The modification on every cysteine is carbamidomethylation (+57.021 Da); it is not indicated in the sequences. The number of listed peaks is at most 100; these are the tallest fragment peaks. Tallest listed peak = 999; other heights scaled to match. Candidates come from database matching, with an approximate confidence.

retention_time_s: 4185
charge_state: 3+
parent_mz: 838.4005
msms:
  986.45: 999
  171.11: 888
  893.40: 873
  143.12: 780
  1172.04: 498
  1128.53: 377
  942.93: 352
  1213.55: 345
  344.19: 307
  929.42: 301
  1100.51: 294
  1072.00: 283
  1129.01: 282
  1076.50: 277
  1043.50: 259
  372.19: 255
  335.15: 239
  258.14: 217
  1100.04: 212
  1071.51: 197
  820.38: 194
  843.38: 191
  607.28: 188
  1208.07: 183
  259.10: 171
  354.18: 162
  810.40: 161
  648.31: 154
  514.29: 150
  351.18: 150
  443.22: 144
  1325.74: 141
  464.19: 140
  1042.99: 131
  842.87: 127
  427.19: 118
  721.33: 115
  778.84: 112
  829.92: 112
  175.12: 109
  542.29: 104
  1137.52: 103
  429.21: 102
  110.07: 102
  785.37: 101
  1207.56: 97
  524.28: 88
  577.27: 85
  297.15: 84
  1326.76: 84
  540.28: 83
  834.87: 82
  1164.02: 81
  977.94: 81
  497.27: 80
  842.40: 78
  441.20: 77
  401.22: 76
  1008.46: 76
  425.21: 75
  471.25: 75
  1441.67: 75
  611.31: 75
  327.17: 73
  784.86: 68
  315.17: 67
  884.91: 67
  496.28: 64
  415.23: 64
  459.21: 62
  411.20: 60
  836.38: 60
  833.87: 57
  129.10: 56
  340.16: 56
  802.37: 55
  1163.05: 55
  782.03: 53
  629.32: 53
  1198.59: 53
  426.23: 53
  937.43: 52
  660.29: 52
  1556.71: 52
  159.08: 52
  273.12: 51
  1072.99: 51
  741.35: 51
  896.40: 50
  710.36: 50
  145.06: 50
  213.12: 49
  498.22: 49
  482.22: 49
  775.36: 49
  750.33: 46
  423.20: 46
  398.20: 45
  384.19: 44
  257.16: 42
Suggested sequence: VASGGGLSVTQDEVHFSGHAIECR
Probability correct: 0.99
Modifications: only the fixed ones | Elemental formula: C105H165N33O37S | Calculated mass: 2512.1765 Da | Precursor mass error: +1.3 ppm | Explained intensity: 70% | Bonds covered: 22 of 23 | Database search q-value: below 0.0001
Matched peaks: 110.07 H immonium; 143.12 a2; 145.06 SG internal; 159.08 AS internal; 171.11 b2; 175.12 y1; 258.14 b3; 259.10 SGGG internal; 273.12 ASGG internal; 297.15 b4-H2O; 315.17 b4; 335.15 y2; 344.19 a5; 354.18 b5-H2O; 372.19 b5; 384.19 y6-H2O^2+; 401.22 a6; 411.20 b6-H2O; 429.21 b6; 464.19 y3; 514.29 a7; 524.28 b7-H2O; 542.29 b7; 577.27 y4; 607.28 y10^2+; 611.31 b8-H2O; 629.32 b8; 648.31 y5; 721.33 y12^2+; 778.84 y13^2+; 785.37 y6; 833.87 y14-H2O^2+; 842.40 y7; 842.87 y14^2+; 843.38 y14^2+ M+1; 893.40 y15^2+; 929.42 y8; 942.93 y16^2+; 977.94 y17-NH3^2+; 986.45 y17^2+; 1042.99 y18^2+; 1071.51 y19^2+; 1072.00 y19^2+ M+1; 1076.50 y9; 1128.53 y21^2+; 1163.05 y22-H2O^2+; 1172.04 y22^2+; 1207.56 y23^2+; 1213.55 y10; 1441.67 y12; 1556.71 y13

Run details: FASP (pure cultures, matrix 1) or S-Trap (matrices 2, 3) lysis and tryptic digestion, C18 desalting; peptides mixed at defined ratios; 1 µg on 75 cm C18 nanoLC, 140 min gradient, Orbitrap Exploris 480 DDA top15. Protein cleavage by trypsin. The instrument in this experiment was Orbitrap Exploris 480; ions were fragmented by HCD.